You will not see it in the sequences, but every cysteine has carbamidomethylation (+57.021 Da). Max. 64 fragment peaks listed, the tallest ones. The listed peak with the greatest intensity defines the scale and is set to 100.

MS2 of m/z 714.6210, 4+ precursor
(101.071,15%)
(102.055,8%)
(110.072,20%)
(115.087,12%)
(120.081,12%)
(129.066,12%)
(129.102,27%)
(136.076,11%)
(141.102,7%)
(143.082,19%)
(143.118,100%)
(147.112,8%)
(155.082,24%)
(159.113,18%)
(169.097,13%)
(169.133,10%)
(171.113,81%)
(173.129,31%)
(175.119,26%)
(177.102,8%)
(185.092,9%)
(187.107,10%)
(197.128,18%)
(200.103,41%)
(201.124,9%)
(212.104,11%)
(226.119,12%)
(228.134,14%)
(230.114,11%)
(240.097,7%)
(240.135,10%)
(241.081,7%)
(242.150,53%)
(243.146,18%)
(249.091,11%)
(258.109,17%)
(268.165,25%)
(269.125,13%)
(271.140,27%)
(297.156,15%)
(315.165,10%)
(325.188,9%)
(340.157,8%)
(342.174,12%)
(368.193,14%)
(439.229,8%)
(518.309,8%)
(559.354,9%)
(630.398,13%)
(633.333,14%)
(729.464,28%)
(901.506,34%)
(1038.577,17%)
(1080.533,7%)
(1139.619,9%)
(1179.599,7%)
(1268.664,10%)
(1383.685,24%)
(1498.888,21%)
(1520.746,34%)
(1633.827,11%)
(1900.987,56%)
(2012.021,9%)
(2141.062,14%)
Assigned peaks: y1 +R at 175.119; y5 at 559.354; y6 +A at 630.398; y7 +V at 729.464; y9 +GD at 901.506; y10 +H at 1038.577; y11 +T at 1139.619; y12 +E at 1268.664; y13 +D at 1383.685; y14 +H at 1520.746; y15 +L at 1633.827; y18 +PGL at 1900.987; b2 +AV at 171.113; b3 +A at 242.150; y20-NH3 at 2141.062; a2 at 143.118; int(AA-CO) at 115.087; int(AG) at 129.066; int(AA) at 143.082; int(PG) at 155.082; int(SV-CO) at 159.113; int(SV-H2O) at 169.097; int(SV) at 187.107; int(AAG) at 200.103; int(AAS-H2O) at 212.104; int(VQ) at 228.134; int(AAS) at 230.114; int(QE-H2O) at 240.097; int(QE) at 258.109; int(PGL) at 268.165; int(AAGA) at 271.140; int(SVQ-H2O) at 297.156; int(SVQ) at 315.165; int(PGLLH) at 518.309; int(PGLLHD) at 633.333; Imm-Q at 101.071; Imm-E at 102.055; Imm-H at 110.072
Peptide: AVAAGAASVQEPGLLHDETHGDVATAVIR, probability 0.99
Chemical formula: C122H199N37O42 | Theoretical neutral mass: 2854.4573 Da | Precursor error: -0.9 ppm | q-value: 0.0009 | Termini: one end was not made by the enzyme

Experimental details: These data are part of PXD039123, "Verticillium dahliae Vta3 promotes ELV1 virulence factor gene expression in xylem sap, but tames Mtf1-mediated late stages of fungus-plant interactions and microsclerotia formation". This one is from Verticillium dahliae JR2. Sample details: strain: JR2; material: mycelium; medium: potato dextrose medium; time: 5 days growth; extract: GFP-Trap pull-down eluate. Digestion was done with trypsin. Tandem mass spectra were obtained on Q Exactive HF. Multiply charged fragments may be listed at their singly charged m/z, since the data were charge-deconvoluted.